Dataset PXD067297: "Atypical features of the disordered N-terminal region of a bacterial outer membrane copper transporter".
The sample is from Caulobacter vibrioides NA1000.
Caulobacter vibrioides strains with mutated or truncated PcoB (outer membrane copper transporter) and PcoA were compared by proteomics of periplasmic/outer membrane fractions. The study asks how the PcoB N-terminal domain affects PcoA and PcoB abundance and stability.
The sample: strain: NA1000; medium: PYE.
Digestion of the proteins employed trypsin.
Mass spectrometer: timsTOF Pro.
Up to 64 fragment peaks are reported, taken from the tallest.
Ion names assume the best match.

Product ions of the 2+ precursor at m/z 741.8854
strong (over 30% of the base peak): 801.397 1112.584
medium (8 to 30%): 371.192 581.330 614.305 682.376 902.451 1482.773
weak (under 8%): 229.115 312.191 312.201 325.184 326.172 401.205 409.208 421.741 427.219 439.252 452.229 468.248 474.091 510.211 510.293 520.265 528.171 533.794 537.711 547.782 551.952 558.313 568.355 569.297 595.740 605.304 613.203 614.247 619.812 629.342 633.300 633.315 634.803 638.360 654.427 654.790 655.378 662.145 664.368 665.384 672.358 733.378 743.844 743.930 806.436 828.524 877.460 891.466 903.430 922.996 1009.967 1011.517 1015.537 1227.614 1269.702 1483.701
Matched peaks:
* 633.315 = y6
* 801.397 = y8 +PA
* 401.205 = y8++
* 902.451 = y9 +T
* 1015.537 = y10 +I
* 1112.584 = y11 +P
* 1227.614 = y12 +D
* 614.305 = y12++
* 371.192 = b4
* 468.248 = b5 +P
* 581.330 = b6 +I
* 682.376 = b7 +T
* 547.782 = y11-H2O++
* 605.304 = y12-H2O++
* 664.368 = b7-H2O
* 733.378 = p-NH3++
* 1482.773 = p
* 312.191 = int. PIT
* 326.172 = int. LDP
* 427.219 = int. DPIT
* 439.252 = int. LDPI
Candidate sequences:
  AALDPITPAGGGTWR	90%
Precursor mass error: -4.3 ppm; Measured neutral mass: 1481.756 Da; Stretches of unproven order: A1-L3, P8-A9, G10-R15